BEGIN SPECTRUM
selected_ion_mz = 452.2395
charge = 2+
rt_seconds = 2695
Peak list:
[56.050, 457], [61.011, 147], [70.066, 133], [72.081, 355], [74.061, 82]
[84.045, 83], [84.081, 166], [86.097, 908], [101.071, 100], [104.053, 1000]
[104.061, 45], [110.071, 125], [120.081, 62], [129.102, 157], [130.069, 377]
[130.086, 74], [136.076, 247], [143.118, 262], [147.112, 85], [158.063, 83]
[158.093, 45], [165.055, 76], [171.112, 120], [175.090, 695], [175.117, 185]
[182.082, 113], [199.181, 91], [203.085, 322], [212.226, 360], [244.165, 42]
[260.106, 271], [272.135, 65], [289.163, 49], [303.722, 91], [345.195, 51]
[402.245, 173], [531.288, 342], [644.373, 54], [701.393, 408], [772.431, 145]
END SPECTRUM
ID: MAGIELNR
Match confidence: 0.99
Chemical formula: C37H66N12O12S
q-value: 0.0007
Taxon: Fructobacillus tropaeoli
Precursor neutral mass: 902.464 Da
Peptide ends: one end was not made by the enzyme
Peak identities:
175.117 y1 +R
289.163 y2 +N
402.245 y3 +L
531.288 y4 +E
644.373 y5 +I
701.393 y6 +G
772.431 y7 +A
203.085 b2 +MA
260.106 b3 +G
158.093 y1-NH3
272.135 y2-NH3
175.090 a2
143.118 internal-GI-CO
171.112 internal-GI
84.045 imm(E-H2O)
86.097 imm(L/I)
104.053 imm(M)

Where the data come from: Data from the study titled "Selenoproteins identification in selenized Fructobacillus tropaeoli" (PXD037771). organism=Fructobacillus tropaeoli. Digested with trypsin. Acquired on Q Exactive HF with HCD.